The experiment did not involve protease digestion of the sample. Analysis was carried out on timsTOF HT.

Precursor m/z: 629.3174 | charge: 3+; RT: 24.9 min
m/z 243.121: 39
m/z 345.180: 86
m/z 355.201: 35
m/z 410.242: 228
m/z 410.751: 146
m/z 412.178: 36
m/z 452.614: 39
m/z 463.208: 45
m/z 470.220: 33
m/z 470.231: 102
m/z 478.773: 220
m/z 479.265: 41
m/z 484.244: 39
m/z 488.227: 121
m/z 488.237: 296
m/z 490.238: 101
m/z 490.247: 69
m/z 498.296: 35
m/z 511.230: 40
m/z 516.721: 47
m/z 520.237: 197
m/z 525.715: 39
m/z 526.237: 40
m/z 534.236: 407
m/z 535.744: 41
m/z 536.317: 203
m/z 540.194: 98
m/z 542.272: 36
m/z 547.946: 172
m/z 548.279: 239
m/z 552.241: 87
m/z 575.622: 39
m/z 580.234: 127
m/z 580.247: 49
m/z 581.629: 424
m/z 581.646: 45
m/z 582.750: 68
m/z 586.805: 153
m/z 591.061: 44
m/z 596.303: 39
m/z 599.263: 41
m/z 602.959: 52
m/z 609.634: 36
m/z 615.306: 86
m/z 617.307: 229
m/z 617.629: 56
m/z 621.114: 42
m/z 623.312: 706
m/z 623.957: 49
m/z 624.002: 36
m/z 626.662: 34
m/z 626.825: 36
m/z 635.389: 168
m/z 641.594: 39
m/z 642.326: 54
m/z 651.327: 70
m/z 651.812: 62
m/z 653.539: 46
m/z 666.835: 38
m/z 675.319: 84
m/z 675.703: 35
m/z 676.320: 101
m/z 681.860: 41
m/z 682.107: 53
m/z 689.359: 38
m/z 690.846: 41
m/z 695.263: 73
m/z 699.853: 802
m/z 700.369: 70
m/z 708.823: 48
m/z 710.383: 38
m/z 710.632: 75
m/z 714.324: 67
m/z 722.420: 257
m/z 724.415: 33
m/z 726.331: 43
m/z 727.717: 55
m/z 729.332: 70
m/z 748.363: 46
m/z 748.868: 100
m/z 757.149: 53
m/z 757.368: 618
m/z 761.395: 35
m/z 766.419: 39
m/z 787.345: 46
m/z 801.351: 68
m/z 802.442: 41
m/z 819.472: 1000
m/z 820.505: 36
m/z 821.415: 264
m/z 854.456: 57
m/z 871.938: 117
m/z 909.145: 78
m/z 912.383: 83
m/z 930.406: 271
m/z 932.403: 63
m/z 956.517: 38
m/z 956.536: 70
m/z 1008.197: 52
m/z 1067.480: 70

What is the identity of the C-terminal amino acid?
Arginine, written R.

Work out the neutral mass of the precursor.
Take the m/z, subtract 1.00728, multiply what remains by 3, and you get 1884.930 Da.

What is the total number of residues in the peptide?
Length: 16 residues.

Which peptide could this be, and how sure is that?
[+42.0106]-TTKDPESEHPSVTLFR - almost certain

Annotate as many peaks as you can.
819.472 (y7), 699.853 (y12 2+), 623.312 (p-H2O 3+), 757.368 (y13 2+), 581.629 (y15 3+), 534.236 (b9 2+), 488.237 (b4), 930.406 (b8), 821.415 (y14 2+), 722.420 (y6), 548.279 (y14 3+ isotope), 410.242 (y7 2+), 478.773 (y8 2+), 536.317 (y4), 547.946 (y14 3+), 635.389 (y5), 586.805 (y10 2+), 580.234 (internal PESEH), 871.938 (y15 2+), 912.383 (b8-H2O), 956.536 (y8), 651.327 (y11 2+), 801.351 (b7), 714.324 (b6), 642.326 (y11-H2O 2+), 748.363 (y13-H2O 2+), 726.331 (b13 2+), 690.846 (y12-H2O 2+), 802.442 (y7-NH3), 525.715 (b9-NH3 2+), 355.201 (b3-H2O), 470.220 (b4-H2O)